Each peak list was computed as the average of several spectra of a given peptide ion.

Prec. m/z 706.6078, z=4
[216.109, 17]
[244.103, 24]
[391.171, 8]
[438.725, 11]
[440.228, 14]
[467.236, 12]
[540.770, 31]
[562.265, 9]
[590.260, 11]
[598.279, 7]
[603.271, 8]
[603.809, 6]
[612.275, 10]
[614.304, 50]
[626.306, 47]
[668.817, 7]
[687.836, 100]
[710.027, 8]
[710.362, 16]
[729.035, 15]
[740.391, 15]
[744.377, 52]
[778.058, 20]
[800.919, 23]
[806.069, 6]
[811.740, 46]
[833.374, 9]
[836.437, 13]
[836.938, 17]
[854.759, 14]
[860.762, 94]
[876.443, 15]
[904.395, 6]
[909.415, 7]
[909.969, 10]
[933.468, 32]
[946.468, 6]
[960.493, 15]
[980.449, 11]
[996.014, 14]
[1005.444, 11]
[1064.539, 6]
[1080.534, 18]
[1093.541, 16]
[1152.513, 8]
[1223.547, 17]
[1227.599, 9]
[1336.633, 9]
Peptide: GWFTFGHATFALLFFFGHIWHGAR
Posterior probability: 99%
Elemental formula: C143H183N35O27
Matched intensity: 88%
Bond coverage: 18 of 23
Protein: Photosystem II CP47 reaction center protein (psbB, P05641)
Position in protein: 449-472
Order not fixed by the main ion series: G1-W2, H18-I19, H21-R24
Fragment ions: 687.836 [y11²⁺], 860.762 [y22³⁺], 744.377 [y12²⁺], 614.304 [y10²⁺], 626.306 [y5], 811.740 [y21³⁺], 933.468 [y8], 540.770 [y9²⁺], 244.103 [b2], 800.919 [y13²⁺], 778.058 [y20³⁺], 1080.534 [y9], 836.938 [y14²⁺ iso1], 216.109 [a2], 1223.547 [b11], 710.362 [y18³⁺ iso1], 876.443 [y7], 729.035 [y19³⁺], 960.493 [y16²⁺], 440.228 [y4], 996.014 [y17²⁺], 836.437 [y14²⁺], 467.236 [y8²⁺], 1005.444 [b9], 438.725 [y7²⁺], 909.969 [y15²⁺], 612.275 [b11²⁺], 1336.633 [b12], 1227.599 [y10], 710.027 [y18³⁺], 391.171 [b3], 603.271 [b11-H2O²⁺], 1152.513 [b10], 668.817 [b12²⁺], 904.395 [b8], 1064.539 [y18²⁺]

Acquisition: The sample is from Zea mays. The method of fragmentation was CID.